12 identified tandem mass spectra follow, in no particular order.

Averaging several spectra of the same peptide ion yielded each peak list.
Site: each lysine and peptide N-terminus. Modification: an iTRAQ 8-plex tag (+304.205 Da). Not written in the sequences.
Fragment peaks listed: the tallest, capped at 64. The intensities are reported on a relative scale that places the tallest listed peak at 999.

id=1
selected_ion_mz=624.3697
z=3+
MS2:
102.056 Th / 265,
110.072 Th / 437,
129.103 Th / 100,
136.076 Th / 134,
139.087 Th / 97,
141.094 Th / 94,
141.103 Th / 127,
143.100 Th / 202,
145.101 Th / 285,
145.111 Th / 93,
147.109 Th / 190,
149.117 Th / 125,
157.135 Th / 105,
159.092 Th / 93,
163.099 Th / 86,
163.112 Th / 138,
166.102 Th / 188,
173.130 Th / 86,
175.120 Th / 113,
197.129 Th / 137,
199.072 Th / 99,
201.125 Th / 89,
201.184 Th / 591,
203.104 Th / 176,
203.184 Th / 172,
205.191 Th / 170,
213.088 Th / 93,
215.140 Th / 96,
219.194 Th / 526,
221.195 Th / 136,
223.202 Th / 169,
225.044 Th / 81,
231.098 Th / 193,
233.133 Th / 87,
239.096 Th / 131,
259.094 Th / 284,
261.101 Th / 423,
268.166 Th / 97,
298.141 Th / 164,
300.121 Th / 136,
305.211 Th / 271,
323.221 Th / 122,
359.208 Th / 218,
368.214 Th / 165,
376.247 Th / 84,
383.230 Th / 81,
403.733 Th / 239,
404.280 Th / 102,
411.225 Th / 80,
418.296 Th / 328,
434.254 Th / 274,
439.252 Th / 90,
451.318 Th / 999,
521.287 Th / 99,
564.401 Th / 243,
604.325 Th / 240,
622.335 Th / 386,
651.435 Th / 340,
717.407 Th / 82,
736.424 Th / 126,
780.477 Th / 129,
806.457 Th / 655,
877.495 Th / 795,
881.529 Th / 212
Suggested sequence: ESTLAAITESLK
Confidence in the match: high
Other possibilities: none close
Modified residues: only the fixed ones | Chemical formula: C68[13C]14H143N19[15N]2O27 | Share of listed intensity explained: 37%
Identified fragments:
451.318,y1
877.495,b6
806.457,b5
622.335,b3
651.435,y3
434.254,b1
305.211,whole tag
102.056,E immonium
564.401,y2
604.325,b3-H2O
881.529,y5
780.477,y4
521.287,b2
717.407,b4-H2O

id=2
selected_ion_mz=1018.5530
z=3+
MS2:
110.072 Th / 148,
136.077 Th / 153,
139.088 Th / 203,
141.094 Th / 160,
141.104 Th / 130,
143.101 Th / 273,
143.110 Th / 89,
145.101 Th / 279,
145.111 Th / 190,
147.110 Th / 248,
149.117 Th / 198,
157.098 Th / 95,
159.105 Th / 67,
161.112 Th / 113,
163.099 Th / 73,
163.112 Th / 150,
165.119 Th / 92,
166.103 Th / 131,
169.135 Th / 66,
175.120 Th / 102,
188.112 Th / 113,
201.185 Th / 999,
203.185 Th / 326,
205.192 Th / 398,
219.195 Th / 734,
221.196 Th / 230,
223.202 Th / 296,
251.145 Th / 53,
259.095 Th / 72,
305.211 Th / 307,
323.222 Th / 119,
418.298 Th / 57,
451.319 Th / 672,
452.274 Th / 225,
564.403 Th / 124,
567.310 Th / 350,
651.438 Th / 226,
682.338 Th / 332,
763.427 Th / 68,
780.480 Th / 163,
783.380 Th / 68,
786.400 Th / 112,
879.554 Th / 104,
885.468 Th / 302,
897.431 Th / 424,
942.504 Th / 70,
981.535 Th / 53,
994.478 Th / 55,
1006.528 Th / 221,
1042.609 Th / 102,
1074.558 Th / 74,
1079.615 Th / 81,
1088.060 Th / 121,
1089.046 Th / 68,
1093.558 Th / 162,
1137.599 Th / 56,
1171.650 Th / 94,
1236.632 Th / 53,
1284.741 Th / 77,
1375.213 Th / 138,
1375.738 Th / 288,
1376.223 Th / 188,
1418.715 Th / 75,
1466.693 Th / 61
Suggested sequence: FDDTNPVKEDIEYVESIK
Confidence in the match: high
Other possibilities: none close
Modified residues: only the fixed ones | Chemical formula: C116[13C]21H217N30[15N]3O44 | Share of listed intensity explained: 38%
Identified fragments:
451.319,y1
897.431,b5
567.310,b2
682.338,b3
305.211,whole tag
885.468,b10²⁺
651.438,y3
452.274,b1
1006.528,b12²⁺
780.480,y4
1093.558,b7
136.077,Y immonium
564.403,y2
1088.060,b13²⁺
879.554,y5
1042.609,y6
1171.650,y7
1284.741,y8
763.427,b8²⁺
783.380,b4
1137.599,b14²⁺
994.478,b6
1236.632,b16-H2O²⁺

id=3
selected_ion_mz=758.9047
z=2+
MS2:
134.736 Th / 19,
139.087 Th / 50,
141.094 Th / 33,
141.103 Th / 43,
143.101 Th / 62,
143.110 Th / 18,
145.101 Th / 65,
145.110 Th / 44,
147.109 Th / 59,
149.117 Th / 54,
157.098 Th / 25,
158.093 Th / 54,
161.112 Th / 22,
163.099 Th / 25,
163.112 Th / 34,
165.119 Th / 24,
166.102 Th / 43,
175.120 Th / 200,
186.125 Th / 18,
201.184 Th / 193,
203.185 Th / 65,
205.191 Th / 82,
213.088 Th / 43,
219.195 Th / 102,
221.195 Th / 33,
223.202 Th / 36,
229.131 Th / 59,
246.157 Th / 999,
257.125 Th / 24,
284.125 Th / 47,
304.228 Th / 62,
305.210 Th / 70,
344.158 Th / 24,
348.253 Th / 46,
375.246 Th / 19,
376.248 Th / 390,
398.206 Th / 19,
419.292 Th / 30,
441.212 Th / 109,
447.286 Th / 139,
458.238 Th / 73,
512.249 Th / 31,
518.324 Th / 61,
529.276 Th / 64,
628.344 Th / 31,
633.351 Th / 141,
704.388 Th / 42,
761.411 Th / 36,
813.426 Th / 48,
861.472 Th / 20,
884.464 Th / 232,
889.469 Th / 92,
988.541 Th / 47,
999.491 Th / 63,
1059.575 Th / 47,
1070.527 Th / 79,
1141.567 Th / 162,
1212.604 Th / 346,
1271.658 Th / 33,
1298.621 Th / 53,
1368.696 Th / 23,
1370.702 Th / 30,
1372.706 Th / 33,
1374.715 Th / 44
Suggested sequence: AAADAGQVAPDAR
Confidence in the match: high
Other possibilities: none close
Modified residues: only the fixed ones | Chemical formula: C56[13C]7H105N20[15N]O22 | Share of listed intensity explained: 67%
Identified fragments:
246.157,y2
376.248,b1
884.464,y9
175.120,y1
1141.567,y12
633.351,b4
447.286,b2
441.212,y4-NH3
889.469,b7
1070.527,y11
458.238,y4
305.210,whole tag
529.276,y5
999.491,y10
518.324,b3
229.131,y2-NH3
158.093,y1-NH3
813.426,y8
284.125,int(APD)
988.541,b8
1059.575,b9
348.253,a1
213.088,int(PD)
704.388,b5
761.411,b6
1271.658,b11
512.249,y5-NH3
628.344,y6
419.292,a2
257.125,int(AGQ)
344.158,y3-NH3
861.472,a7
398.206,y8-H2O²⁺

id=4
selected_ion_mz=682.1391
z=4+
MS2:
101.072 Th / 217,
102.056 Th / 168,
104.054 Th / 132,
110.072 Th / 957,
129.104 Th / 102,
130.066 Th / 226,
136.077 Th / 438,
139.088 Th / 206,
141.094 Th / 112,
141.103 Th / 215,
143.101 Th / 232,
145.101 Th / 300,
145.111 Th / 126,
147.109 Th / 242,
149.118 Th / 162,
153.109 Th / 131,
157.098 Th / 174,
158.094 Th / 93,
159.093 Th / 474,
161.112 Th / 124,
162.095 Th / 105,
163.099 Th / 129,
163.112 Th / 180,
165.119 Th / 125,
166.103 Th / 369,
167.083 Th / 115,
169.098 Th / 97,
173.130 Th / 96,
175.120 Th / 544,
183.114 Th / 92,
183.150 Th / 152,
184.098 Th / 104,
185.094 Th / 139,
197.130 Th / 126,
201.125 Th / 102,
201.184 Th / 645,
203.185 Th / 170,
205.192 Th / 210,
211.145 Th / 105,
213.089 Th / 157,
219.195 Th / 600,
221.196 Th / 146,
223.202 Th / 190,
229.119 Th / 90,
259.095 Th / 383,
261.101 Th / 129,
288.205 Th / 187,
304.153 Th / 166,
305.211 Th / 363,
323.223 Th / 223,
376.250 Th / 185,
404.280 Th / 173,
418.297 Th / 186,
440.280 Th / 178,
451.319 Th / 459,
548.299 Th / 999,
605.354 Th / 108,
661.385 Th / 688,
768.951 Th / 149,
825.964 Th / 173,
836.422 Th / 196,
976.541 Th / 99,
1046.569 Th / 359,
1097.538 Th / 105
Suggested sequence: AGDIITSLN[Deamidated]GKPLNSFAELR
Confidence in the match: fairly high
Other possibilities: none close
Modified residues: deamidation on N9 | Chemical formula: C107[13C]14H201N31[15N]2O37 | Share of listed intensity explained: 28%
Identified fragments:
548.299,b3
661.385,b4
175.120,y1
305.211,whole tag
1046.569,y9
836.422,y7
288.205,y2
376.250,b1
825.964,y12²⁺
102.056,E immonium
605.354,int(N[Deamidated]GK)
976.541,y15²⁺
158.094,y1-NH3

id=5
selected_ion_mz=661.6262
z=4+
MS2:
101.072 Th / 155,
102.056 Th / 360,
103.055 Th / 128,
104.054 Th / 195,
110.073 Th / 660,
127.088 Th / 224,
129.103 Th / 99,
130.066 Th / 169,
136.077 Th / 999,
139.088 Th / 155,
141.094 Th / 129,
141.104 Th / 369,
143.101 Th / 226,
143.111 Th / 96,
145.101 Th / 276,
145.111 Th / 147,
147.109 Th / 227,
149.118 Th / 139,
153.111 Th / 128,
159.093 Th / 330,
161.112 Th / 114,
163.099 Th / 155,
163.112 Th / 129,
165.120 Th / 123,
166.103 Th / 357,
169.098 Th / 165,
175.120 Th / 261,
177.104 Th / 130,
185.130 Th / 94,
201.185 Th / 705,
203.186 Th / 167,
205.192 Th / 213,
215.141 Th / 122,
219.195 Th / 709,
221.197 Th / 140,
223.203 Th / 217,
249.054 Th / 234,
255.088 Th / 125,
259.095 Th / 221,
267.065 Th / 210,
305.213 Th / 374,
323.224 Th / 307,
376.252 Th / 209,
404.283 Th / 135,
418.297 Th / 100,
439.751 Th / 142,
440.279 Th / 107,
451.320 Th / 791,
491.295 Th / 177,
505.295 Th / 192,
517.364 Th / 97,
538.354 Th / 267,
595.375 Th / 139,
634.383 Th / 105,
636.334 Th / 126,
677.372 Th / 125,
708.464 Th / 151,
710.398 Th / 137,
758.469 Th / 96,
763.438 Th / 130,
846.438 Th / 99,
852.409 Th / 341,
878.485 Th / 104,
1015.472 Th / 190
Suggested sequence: AEMSEYLFDKLGLSK
Confidence in the match: high
Other possibilities: none close
Modified residues: only the fixed ones | Chemical formula: C99[13C]21H195N26[15N]3O34S | Share of listed intensity explained: 30%
Identified fragments:
136.077,Y immonium
451.320,y1
305.213,whole tag
102.056,E immonium
852.409,b5
538.354,y2
376.252,b1
104.054,M immonium
505.295,b2
1015.472,b6
708.464,y4
636.334,b3
758.469,y8²⁺

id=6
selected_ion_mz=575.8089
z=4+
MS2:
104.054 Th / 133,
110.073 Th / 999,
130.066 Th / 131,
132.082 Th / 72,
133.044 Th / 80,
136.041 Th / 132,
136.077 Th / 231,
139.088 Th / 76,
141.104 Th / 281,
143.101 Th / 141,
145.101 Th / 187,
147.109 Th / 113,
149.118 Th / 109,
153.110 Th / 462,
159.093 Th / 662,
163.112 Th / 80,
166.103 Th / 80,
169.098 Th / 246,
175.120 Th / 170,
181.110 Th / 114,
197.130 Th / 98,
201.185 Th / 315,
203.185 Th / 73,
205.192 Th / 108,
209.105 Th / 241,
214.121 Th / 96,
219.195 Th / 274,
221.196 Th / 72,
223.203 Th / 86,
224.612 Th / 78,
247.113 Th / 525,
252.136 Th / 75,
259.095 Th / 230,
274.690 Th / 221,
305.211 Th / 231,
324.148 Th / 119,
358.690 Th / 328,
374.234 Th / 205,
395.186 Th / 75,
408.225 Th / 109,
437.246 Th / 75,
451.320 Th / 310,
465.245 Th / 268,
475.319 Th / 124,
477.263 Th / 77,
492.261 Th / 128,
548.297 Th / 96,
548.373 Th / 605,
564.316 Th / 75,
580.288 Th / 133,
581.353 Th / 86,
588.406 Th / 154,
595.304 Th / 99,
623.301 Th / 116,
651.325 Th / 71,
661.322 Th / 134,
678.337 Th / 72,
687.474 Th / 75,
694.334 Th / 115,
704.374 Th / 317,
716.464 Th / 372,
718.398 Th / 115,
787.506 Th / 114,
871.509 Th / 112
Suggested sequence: C[Pyro-carbamidomethyl]VNMVADLWHAPAPK
Confidence in the match: fairly high
Other possibilities: none close
Modified residues: cyclised carbamidomethylation on C1 | Share of listed intensity explained: 31%
Identified fragments:
110.073,H immonium
159.093,W immonium
548.373,y2
716.464,y4
451.320,y1
305.211,whole tag
274.690,y2²⁺
104.054,M immonium
787.506,y5
395.186,int(WHA)

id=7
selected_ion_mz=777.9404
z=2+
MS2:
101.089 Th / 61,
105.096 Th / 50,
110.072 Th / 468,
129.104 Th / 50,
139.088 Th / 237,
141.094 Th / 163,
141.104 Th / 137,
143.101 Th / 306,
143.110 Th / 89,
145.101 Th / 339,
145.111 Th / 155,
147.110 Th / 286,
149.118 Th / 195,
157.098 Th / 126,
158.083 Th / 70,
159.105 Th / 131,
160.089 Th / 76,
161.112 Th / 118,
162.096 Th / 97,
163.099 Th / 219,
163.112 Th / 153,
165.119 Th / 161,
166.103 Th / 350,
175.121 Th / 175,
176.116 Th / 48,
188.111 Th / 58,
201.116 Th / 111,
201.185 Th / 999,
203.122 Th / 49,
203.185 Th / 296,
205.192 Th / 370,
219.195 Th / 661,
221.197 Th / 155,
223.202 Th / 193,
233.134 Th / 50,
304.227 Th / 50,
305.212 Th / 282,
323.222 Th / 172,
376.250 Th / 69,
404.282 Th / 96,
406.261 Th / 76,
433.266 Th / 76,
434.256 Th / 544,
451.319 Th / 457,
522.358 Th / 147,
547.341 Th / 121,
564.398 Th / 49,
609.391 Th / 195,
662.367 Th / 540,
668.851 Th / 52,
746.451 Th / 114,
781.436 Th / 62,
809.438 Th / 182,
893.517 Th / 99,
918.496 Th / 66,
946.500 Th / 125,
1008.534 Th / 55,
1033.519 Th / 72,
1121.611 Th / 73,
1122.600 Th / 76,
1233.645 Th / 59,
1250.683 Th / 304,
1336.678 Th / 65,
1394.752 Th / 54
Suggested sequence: EIDFHSAK
Confidence in the match: high
Other possibilities: none close
Modified residues: only the fixed ones | Chemical formula: C56[13C]14H111N17[15N]2O20 | Share of listed intensity explained: 33%
Identified fragments:
434.256,b1
662.367,b3
110.072,H immonium
451.319,y1
305.212,whole tag
609.391,y3
809.438,b4
522.358,y2
946.500,b5
547.341,b2
746.451,y4
893.517,y5
406.261,a1
1122.600,y7 isotope
1121.611,y7
1033.519,b6
918.496,a5
781.436,a4
1008.534,y6

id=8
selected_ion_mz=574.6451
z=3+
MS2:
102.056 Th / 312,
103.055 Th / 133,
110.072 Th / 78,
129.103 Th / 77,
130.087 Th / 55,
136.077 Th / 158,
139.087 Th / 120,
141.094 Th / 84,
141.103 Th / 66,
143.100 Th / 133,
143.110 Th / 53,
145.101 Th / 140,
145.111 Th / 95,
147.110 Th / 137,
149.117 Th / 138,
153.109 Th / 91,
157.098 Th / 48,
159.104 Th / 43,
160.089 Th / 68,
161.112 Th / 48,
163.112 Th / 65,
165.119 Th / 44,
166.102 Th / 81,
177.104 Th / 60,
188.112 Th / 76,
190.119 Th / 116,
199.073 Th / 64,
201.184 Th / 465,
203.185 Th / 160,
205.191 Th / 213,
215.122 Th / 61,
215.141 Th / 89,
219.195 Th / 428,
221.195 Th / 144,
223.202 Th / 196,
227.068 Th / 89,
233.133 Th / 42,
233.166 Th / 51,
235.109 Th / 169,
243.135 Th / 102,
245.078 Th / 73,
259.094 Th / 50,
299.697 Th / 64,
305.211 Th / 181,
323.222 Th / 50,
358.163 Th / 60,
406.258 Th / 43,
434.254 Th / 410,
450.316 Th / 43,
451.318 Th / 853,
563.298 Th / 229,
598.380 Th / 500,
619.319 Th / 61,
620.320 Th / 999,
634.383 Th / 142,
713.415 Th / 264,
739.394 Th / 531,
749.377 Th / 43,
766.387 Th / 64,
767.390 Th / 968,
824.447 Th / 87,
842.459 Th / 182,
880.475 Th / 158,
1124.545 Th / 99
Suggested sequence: EEGFIEDFK
Confidence in the match: high
Other possibilities: none close
Modified residues: only the fixed ones | Chemical formula: C65[13C]14H120N16[15N]2O24 | Share of listed intensity explained: 58%
Identified fragments:
620.320,b3
767.390,b4
451.318,y1
739.394,a4
598.380,y2
434.254,b1
102.056,E immonium
713.415,y3
563.298,b2
842.459,y4
305.211,whole tag
880.475,b5
243.135,int(IE)
1124.545,b7
227.068,int(ED-H2O)
215.141,int(IE-CO)
824.447,y4-H2O
245.078,int(ED)
299.697,y2²⁺
358.163,int(IED)
406.258,a1
749.377,b4-H2O

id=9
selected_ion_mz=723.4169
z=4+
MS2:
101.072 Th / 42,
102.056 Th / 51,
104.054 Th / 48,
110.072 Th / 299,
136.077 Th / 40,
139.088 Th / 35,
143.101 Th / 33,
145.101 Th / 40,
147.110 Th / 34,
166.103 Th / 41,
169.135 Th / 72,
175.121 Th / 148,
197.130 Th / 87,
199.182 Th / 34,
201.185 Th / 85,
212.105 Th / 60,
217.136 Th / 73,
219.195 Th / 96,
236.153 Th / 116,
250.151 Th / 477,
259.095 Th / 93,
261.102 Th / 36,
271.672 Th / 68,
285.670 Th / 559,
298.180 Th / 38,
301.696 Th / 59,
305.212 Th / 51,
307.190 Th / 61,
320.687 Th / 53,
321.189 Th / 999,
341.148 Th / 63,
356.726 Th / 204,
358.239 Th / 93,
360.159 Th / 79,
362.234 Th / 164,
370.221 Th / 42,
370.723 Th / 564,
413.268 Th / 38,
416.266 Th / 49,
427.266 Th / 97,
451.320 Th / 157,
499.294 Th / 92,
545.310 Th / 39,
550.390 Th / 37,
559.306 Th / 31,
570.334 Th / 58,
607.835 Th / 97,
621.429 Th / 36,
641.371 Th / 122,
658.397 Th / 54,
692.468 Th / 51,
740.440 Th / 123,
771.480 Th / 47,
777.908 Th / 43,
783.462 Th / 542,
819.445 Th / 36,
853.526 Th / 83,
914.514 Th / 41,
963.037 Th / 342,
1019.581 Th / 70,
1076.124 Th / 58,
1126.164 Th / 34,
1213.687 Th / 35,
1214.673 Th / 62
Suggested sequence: GHAAVLLPFDPVRDEVVLIEQIR
Confidence in the match: high
Other possibilities: none close
Modified residues: only the fixed ones | Chemical formula: C125[13C]7H216N35[15N]O36 | Share of listed intensity explained: 72%
Identified fragments:
321.189,b4²⁺
370.723,b5²⁺
285.670,b3²⁺
783.462,y13²⁺
250.151,b2²⁺
963.037,y16²⁺
110.072,H immonium
362.234,b1
175.121,y1
740.440,b5
641.371,b4
427.266,b6²⁺
499.294,b2
197.130,int(PV)
853.526,b6
360.159,int(PFD)
169.135,int(PV-CO)
1019.581,y17²⁺
570.334,b3
1076.124,y18²⁺
658.397,y5
320.687,y5-H2O²⁺
305.212,whole tag
102.056,E immonium
416.266,y3
771.480,y6
101.072,Q immonium
914.514,y15²⁺
545.310,y4
1213.687,y10

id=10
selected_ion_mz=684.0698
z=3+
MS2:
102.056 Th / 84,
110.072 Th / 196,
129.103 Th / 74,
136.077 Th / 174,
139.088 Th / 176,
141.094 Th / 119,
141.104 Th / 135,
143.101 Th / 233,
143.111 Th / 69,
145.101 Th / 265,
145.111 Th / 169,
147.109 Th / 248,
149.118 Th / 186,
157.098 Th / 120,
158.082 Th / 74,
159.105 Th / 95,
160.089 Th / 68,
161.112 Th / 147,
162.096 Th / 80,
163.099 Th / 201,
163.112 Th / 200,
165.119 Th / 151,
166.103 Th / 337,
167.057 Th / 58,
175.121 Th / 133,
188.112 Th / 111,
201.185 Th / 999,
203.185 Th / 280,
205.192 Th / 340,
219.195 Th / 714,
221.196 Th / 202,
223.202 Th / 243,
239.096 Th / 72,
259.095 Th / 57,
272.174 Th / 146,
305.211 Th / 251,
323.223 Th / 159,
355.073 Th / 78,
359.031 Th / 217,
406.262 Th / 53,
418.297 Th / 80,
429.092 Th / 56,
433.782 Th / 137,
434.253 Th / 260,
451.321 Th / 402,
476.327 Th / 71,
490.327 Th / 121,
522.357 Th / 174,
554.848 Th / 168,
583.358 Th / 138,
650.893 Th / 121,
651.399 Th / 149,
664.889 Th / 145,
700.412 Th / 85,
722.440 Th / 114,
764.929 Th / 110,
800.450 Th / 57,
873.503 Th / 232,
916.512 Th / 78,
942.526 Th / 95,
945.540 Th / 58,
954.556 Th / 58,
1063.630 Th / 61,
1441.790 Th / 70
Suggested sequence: EKLEGYAEAK
Confidence in the match: high
Other possibilities: none close
Modified residues: only the fixed ones | Chemical formula: C71[13C]21H152N21[15N]3O27 | Share of listed intensity explained: 25%
Identified fragments:
451.321,y1
434.253,b1
305.211,whole tag
136.077,Y immonium
522.357,y2
554.848,b4²⁺
651.399,y3
664.889,b6²⁺
583.358,b5²⁺
433.782,b2²⁺
490.327,b3²⁺
722.440,y4
764.929,b8²⁺
942.526,y6
700.412,b7²⁺
102.056,E immonium
800.450,b9²⁺
406.262,a1

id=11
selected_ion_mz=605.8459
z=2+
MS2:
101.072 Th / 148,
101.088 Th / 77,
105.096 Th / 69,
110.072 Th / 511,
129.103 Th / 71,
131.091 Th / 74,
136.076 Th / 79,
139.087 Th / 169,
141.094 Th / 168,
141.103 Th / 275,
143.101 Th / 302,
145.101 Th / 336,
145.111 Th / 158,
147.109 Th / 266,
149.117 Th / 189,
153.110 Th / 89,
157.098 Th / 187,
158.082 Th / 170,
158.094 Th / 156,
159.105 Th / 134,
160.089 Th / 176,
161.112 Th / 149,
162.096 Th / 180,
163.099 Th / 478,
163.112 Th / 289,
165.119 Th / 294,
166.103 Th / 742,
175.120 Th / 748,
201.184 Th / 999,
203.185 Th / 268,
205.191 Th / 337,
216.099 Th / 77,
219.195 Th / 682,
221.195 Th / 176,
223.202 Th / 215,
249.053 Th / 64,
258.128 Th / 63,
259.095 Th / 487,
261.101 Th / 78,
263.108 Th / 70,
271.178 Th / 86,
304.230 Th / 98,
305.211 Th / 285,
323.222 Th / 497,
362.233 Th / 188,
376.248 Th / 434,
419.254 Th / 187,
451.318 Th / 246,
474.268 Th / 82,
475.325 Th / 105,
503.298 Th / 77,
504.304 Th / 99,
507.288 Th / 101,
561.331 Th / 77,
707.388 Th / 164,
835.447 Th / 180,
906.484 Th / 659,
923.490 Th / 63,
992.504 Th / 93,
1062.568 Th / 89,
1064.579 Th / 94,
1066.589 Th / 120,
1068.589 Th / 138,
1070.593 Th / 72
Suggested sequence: AQGFSQLR
Confidence in the match: high
Other possibilities: none close
Modified residues: only the fixed ones | Chemical formula: C46[13C]7H87N16[15N]O15 | Share of listed intensity explained: 17%
Identified fragments:
175.120,y1
376.248,b1
305.211,whole tag
835.447,y7
707.388,y6
158.094,y1-NH3
101.072,Q immonium
504.304,b2
271.178,y2-NH3
561.331,b3
503.298,y4
923.490,b6

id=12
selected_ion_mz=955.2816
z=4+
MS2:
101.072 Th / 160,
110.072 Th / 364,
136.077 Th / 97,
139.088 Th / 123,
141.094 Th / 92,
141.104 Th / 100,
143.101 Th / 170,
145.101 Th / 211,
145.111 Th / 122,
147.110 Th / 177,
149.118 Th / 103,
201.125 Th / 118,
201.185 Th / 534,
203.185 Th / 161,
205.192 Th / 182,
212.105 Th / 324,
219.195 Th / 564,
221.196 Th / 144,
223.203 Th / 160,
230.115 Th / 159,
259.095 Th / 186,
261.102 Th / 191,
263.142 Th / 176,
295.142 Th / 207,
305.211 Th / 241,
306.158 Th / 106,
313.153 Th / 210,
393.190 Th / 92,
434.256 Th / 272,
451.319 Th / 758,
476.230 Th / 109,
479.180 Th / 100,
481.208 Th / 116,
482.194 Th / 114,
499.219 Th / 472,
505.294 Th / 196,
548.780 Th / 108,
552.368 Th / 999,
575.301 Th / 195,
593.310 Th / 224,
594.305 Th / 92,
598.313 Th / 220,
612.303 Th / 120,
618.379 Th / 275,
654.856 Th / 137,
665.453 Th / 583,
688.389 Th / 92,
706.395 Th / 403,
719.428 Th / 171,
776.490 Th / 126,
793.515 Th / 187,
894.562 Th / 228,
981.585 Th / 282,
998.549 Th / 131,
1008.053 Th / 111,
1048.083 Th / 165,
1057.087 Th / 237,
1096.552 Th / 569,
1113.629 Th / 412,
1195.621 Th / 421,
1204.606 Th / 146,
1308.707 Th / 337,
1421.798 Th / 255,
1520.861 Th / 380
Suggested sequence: EALTFDDVLLVPAHSTVLPNTADLSTQLTK
Confidence in the match: high
Other possibilities: none close
Modified residues: only the fixed ones | Chemical formula: C157[13C]14H281N41[15N]2O54 | Share of listed intensity explained: 66%
Identified fragments:
552.368,y2
451.319,y1
665.453,y3
1096.552,b7
499.219,int(PNTAD)
1195.621,b8
1113.629,b18²⁺
1520.861,b11
110.072,H immonium
1308.707,b9
212.105,int(PN)
981.585,y6
618.379,b3
434.256,b1
1421.798,b10
305.211,whole tag
1057.087,b17²⁺
894.562,y5
593.310,int(PAHSTV)
313.153,int(PNT)
295.142,int(PNT-H2O)
505.294,b2
793.515,y4
719.428,b4
1048.083,b17-H2O²⁺
101.072,Q immonium
230.115,int(TQ)
998.549,b16-H2O²⁺
776.490,y4-NH3
612.303,int(PNTADL)
201.125,int(TV)
306.158,int(PAH)
479.180,int(TFDD)
594.305,int(PAHSTV) isotope
393.190,int(PAHS)

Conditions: Taxonomy: Escherichia coli. Ion dissociation was performed by HCD.